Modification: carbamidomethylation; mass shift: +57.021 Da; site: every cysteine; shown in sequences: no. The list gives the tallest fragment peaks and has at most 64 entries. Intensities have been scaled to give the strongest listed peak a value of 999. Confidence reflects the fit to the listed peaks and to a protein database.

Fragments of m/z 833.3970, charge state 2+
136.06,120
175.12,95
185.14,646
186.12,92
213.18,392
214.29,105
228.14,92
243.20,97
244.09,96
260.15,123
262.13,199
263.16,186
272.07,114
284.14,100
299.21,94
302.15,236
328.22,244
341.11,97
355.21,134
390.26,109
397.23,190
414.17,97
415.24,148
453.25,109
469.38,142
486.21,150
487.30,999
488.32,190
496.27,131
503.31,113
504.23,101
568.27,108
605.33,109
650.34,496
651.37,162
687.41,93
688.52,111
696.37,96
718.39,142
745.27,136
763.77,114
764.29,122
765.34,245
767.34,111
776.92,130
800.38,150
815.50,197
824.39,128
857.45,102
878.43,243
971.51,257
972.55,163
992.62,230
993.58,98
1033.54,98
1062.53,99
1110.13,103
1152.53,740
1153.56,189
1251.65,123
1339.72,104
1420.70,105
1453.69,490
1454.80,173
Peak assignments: 262.13 -> y2 +DK | 390.26 -> y3 +Q | 487.30 -> y4 +P | 650.34 -> y5 +Y | 765.34 -> y6 +D | 878.43 -> y7 +L | 992.62 -> y8 +N | 1152.53 -> y9 +C | 1251.65 -> y10 +V | 1453.69 -> y12 +DS | 776.92 -> y13++ +V | 213.18 -> b2 +LV | 328.22 -> b3 +D | 415.24 -> b4 +S | 397.23 -> b4-H2O | 496.27 -> b5-H2O | 185.14 -> a2 | 824.39 -> precursor-H2O++ | 136.06 -> imm(Y) | 488.32 -> y4 13C | 651.37 -> y5 13C | 993.58 -> y8 13C | 1153.56 -> y9 13C | 1454.80 -> y12 13C
Likeliest peptide: LVDSVCNLDYPQDK - near certain
Modifications: only the fixed ones | Elemental formula: C71H112N18O26S | Bond coverage: 12 of 13 | Source protein: Glycosyl transferase family 2 (Nmar_0444, A9A5E1) | Taxon: Nitrosopumilus maritimus | Order taken from the database: D13-K14

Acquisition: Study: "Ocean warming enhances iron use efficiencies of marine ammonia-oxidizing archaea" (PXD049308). This one is from Nitrosopumilus maritimus SCM1. Recorded for this sample: strain: SCM1; material: whole cells; medium: trace metal clean medium with 1 mM ammonia. The proteins were cleaved with trypsin. Recorded on Orbitrap Fusion. Fragments were measured at unit resolution, so match them within 0.5 m/z.